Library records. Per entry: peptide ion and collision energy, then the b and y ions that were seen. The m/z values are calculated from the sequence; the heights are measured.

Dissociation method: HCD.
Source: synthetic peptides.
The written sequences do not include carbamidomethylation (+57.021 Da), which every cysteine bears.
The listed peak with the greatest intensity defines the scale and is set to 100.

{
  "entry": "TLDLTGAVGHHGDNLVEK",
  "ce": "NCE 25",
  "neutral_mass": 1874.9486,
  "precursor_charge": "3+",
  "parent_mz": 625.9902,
  "ions": {"147.1128": [6, "y1"],"215.1390": [20, "b2"],"276.1554": [2, "y2"],"330.1660": [16, "b3"],"524.7621": [3, "y9^2+"],"544.2977": [2, "b5"],"553.2729": [2, "y10^2+"],"602.8071": [2, "y11^2+"],"638.3256": [2, "y12^2+"],"666.8364": [23, "y13^2+"],"672.3563": [2, "b7"],"717.3602": [33, "y14^2+"],"751.3734": [3, "b15^2+"],"773.9023": [15, "y15^2+"],"774.3992": [14, "y7"],"831.4157": [100, "y16^2+"],"911.4581": [2, "y8"],"1204.6069": [2, "y11"]}
}

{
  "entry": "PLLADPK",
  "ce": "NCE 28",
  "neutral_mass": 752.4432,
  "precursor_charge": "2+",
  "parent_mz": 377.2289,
  "ions": {"147.1128": [11, "y1"],"211.1441": [30, "b2"],"244.1656": [100, "y2"],"324.2282": [10, "b3"],"359.1925": [2, "y3"],"395.2653": [4, "b4"],"430.2296": [2, "y4"],"510.2922": [39, "b5"],"543.3137": [15, "y5"],"656.3978": [5, "y6"]}
}

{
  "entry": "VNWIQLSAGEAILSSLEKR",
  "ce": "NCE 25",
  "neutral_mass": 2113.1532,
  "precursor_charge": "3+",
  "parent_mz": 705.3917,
  "ions": {"175.1190": [3, "y1"],"214.1186": [22, "b2"],"303.2139": [3, "y2"],"400.1979": [31, "b3"],"513.2820": [6, "b4"],"601.8406": [6, "y11^2+"],"637.3591": [7, "y12^2+"],"641.3406": [3, "b5"],"680.8752": [32, "y13^2+"],"719.4046": [7, "y6"],"737.4172": [38, "y14^2+"],"801.4465": [100, "y15^2+"],"832.4887": [6, "y7"],"857.9885": [81, "y16^2+"],"951.0282": [81, "y17^2+"],"1008.0496": [8, "y18^2+"],"1016.6099": [2, "y9"],"1202.6740": [3, "y11"],"1273.7111": [2, "y12"],"1360.7430": [3, "y13"]}
}

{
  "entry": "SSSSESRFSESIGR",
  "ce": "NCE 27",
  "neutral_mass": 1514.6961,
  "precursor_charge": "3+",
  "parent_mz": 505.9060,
  "ions": {"175.0713": [22, "b2"],"175.1190": [5, "y1"],"232.1404": [3, "y2"],"345.2245": [3, "y3"],"432.2565": [6, "y4"],"476.2540": [3, "y8^2+"],"519.7700": [25, "y9^2+"],"561.2991": [2, "y5"],"584.2913": [29, "y10^2+"],"627.8073": [46, "y11^2+"],"648.3311": [4, "y6"],"671.3233": [100, "y12^2+"],"714.8393": [15, "y13^2+"]}
}